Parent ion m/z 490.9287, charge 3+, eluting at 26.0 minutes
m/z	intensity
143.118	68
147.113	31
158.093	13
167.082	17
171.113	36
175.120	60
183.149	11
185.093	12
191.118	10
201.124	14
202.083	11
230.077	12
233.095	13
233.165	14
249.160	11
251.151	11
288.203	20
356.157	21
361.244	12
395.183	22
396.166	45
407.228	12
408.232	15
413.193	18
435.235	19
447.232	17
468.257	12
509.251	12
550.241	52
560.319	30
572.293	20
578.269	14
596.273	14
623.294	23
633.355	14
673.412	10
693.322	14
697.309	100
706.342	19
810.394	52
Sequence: QFHLNPTNSATIK, probability 0.90
Theoretical neutral mass: 1469.7627 Da | Mass error: +1.1 ppm | Matched intensity: 22% | Bond coverage: 4 of 12 | Precursor neutral mass: 1469.764 Da
Fragment assignments:
ion	m/z
b3-NH3	396.17
y1	147.11
b5-NH3	623.29
b3-H2O	395.18
b3	413.19
y6	633.36
y3	361.24
b4-NH3	509.25
y8-H2O²⁺	407.23
y5-H2O²⁺	251.15

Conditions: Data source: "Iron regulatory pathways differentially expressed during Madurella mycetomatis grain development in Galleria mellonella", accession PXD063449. The sample is from Madurella mycetomatis. Recorded for this sample: strain: MM55; material: mycelia; treatment: iron limitation; time: 7 days; medium: iron-deplete yeast nitrogen base with glucose and glutamine, pH 6.5; extract: SDS lysate, FASP tryptic digest. The protease here was trypsin. Spectra from Q Exactive, fragmentation method HCD.